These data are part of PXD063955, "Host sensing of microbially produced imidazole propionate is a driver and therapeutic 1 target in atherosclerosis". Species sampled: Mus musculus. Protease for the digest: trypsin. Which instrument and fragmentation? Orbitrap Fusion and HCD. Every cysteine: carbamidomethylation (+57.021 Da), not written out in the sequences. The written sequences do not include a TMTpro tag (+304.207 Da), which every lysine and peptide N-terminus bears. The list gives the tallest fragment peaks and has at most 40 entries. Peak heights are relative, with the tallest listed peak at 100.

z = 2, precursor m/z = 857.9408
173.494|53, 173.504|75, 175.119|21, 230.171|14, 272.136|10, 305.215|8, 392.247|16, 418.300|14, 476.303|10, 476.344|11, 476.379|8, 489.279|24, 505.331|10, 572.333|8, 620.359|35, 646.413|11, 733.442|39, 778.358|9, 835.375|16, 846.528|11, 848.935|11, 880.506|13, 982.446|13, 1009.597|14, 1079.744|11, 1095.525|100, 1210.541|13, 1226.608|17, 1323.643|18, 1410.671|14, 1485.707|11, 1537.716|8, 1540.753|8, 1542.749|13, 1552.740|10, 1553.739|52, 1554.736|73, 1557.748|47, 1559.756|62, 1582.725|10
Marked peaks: 175.119: y1, 489.279: y4, 778.358: y6, 835.375: y7, 982.446: y8, 1095.525: y9, 1323.643: y11, 392.247: b1, 505.331: b2, 620.359: b3, 733.442: b4, 880.506: b5, 1226.608: b8, 1540.753: b11, 272.136: y2-NH3, 848.935: precursor-H2O(2+), 305.215: intact tag
Shortlist: {"SLDLFGCEVTNR": "99%"}
Chemical formula: C67[13C]7H120N18[15N]2O24S; Calculated monoisotopic mass: 1713.8681 Da; Mass error: -0.6 ppm; Share of listed intensity explained: 40%; Backbone bonds with an ion: 8 of 11; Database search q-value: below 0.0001; Organism: Mus musculus; Observed mass: 1713.867 Da; Order not shown by the fragments: C7-E8, V9-N11